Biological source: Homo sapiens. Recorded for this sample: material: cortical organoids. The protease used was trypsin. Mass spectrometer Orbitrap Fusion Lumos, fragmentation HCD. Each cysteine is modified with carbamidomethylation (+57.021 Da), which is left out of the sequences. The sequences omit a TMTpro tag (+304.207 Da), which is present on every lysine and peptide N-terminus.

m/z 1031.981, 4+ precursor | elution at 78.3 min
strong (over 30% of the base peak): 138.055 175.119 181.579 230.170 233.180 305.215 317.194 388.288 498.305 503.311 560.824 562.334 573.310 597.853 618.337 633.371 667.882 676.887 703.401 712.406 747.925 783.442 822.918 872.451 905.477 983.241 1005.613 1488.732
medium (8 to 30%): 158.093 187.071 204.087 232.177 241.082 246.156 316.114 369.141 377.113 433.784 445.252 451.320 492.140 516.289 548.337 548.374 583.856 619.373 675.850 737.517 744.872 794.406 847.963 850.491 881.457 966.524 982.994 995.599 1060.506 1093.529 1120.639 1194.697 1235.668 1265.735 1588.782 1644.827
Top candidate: KEEQAASAAAEDTCDVGVS[+79.9663]S[+79.9663]DDDKGAQAAR - medium, 65%; else KEEQAASAAAEDT[+79.9663]CDVGVSS[+79.9663]DDDKGAQAAR - very low, 20%; else KEEQAASAAAEDT[+79.9663]CDVGVS[+79.9663]SDDDKGAQAAR - very low, 15%
The fragments leave the site open.
Taxon: Homo sapiens; Measured neutral mass: 4123.895 Da
Peaks accounted for for the first candidate: 175.12 = y1; 246.16 = y2; 317.19 = y3; 445.25 = y4; 516.29 = y5; 573.31 = y6; 1005.61 = y7; 503.31 = y7++; 1120.64 = y8; 560.82 = y8++; 1235.67 = y9; 618.34 = y9++; 675.85 = y10++; 737.52 = b1; 433.78 = b2++; 995.60 = b3; 498.31 = b3++; 562.33 = b4++; 1194.70 = b5; 597.85 = b5++; 1265.74 = b6; 633.37 = b6++; 676.89 = b7++; 712.41 = b8++; 747.93 = b9++; 783.44 = b10++; 847.96 = b11++; 905.48 = b12++; 1093.53 = b15++; 158.09 = y1-NH3; 667.88 = b7-H2O++; 703.40 = b8-H2O++; 316.11 = AED internal; 377.11 = DTC internal; 492.14 = DTCD internal; 548.34 = DK internal; 305.22 = whole tag